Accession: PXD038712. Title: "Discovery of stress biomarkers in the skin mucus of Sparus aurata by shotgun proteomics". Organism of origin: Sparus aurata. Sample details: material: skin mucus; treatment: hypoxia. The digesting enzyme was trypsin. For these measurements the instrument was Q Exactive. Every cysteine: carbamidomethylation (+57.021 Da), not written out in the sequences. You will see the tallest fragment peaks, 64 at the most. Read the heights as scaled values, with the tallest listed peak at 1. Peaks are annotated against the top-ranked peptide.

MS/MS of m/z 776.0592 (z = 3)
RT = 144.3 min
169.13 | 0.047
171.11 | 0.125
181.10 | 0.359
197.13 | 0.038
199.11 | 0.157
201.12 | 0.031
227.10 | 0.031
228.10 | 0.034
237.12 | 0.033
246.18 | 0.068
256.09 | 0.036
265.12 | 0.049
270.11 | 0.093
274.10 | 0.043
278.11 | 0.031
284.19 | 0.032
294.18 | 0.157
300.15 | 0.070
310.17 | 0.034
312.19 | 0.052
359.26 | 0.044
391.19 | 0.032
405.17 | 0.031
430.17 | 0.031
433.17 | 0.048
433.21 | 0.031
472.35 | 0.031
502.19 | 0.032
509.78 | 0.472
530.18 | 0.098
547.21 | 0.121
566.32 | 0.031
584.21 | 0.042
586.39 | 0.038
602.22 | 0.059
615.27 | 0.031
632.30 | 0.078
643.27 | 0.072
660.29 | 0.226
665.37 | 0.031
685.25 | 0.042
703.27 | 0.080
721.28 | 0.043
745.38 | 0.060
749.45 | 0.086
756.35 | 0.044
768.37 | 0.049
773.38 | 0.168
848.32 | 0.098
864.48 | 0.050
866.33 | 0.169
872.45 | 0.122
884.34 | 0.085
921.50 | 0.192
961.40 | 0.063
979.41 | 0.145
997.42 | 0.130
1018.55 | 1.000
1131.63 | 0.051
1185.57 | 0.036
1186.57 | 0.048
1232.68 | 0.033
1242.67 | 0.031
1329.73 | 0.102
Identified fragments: 246.18 y2, 359.26 y3, 472.35 y4, 586.39 y5, 749.45 y6, 864.48 y7, 921.50 y8, 1018.55 y9, 509.78 y9^2+, 1131.63 y10, 566.32 y10^2+, 1232.68 y11, 1329.73 y12, 665.37 y12^2+, 274.10 b3, 721.28 b7, 884.34 b8, 997.42 b9, 256.09 b3-18, 602.22 b6-18, 703.27 b7-18, 866.33 b8-18, 979.41 b9-18, 171.11 int PT-28, 181.10 int PT-18, 199.11 int PT, 201.12 int VT, 237.12 int TY-28, 265.12 int TY, 270.11 int PGD, 278.11 int YN, 294.18 int LPT-18, 312.19 int LPT, 391.19 int YNI, 433.17 int PGDY, 547.21 int PGDYN, 660.29 int PGDYNI
ID: DGTCSVTYLPTLPGDYNILVK - 99%
Modified residues: only the fixed ones
Precursor mass error: -0.2 ppm
Intensity explained: 75%
Bond coverage: 14 of 20
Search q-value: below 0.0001
From protein: Filamin B (FLNB, A0A671XTP3)
Residues: 1858-1878